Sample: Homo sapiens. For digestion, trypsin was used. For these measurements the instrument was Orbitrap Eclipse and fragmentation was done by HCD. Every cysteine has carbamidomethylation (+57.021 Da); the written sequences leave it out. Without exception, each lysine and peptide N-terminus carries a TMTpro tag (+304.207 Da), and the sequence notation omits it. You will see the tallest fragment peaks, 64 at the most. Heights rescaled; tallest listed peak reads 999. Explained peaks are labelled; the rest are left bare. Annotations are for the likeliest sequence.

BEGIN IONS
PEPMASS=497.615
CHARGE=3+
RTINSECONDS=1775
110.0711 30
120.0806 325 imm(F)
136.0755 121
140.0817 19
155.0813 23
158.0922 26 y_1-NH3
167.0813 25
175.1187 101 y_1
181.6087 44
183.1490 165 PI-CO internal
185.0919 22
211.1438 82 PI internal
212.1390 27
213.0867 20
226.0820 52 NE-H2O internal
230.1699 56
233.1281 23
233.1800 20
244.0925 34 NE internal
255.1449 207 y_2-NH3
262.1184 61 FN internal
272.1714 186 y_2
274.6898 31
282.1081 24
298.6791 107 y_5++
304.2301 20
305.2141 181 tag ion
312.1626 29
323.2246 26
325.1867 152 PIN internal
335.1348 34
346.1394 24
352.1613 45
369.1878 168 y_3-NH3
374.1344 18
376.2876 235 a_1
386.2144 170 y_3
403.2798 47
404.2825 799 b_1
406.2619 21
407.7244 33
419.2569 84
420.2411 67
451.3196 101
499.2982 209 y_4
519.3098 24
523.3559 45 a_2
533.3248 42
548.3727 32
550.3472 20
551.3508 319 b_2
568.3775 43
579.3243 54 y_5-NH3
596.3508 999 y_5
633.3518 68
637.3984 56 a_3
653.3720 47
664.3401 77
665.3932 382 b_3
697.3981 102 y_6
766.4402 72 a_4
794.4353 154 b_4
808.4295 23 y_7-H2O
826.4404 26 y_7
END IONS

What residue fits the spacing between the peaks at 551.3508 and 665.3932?
That is a gap of 114.0424, so it matches asparagine (N) (residue mass 114.0429).

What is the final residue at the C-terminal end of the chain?
R (arginine).

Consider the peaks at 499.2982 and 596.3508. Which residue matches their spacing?
The gap equals 97.0526 and corresponds to proline (P), which has a residue mass of 97.0528.

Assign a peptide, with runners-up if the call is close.
#1 VFNETPINPR 0.99

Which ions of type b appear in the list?
b1, b2, b3 and b4.

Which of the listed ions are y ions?
y1, y2, y3, y4, y5, y6 and y7.